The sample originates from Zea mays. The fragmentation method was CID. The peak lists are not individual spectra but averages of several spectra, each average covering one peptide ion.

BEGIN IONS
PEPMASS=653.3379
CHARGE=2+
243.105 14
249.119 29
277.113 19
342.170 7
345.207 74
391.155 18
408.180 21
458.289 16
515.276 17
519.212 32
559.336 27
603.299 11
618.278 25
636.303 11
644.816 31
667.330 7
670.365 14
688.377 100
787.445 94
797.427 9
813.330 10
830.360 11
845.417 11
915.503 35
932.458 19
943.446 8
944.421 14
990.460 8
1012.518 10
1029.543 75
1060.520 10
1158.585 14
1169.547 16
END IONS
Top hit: FENQVETLPTK
Confidence in the match: 99%
Modifications: none
Elemental formula: C58H92N14O20
Theoretical neutral mass: 1304.6612 Da
Order not shown by the fragments: P9-K11
Peak identities: 345.207 = y(3); 458.289 = y(4); 559.336 = y(5); 688.377 = y(6); 787.445 = y(7); 915.503 = y(8); 1029.543 = y(9); 515.276 = y(9)++; 1158.585 = y(10); 277.113 = b(2); 391.155 = b(3); 519.212 = b(4); 618.278 = b(5); 670.365 = y(6)-H2O; 1012.518 = y(9)-NH3; 830.360 = b(7)-H2O; 943.446 = b(8)-H2O; 944.421 = b(8)-NH3; 249.119 = a(2); 644.816 = p-NH3++; 243.105 = NQ internal; 342.170 = NQV internal